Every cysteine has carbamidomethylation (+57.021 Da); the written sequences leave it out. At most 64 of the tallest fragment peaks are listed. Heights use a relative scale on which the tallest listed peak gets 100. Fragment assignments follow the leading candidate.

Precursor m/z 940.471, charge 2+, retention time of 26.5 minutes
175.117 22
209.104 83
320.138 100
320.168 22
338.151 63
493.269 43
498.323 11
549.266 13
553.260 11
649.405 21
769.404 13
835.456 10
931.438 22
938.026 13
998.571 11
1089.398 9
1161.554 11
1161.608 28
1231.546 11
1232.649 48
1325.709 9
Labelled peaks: y1 = 175.117; y5 = 649.405; y7 = 835.456; y9 = 1161.608; y10 = 1232.649; b2 = 209.104; b3 = 338.151; b11 = 1231.546; b3-H2O = 320.138
Candidate peptides:
  HAEPNVAYYGEVIYVR (90%)
Mods: none
Bond coverage: 7 of 15
Neutral mass: 1878.927 Da
Order not shown by the fragments: H1-A2, P4-V6, G10-E11, V12-V15

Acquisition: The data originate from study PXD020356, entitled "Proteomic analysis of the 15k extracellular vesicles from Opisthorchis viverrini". Sampled organism(s): Opisthorchis viverrini. Experimental condition: material: extracellular vesicles pelleting at 15,000 g (microvesicles); extract: EV cargo (luminal) proteins. For digestion, trypsin was used. Recorded on TripleTOF 6600.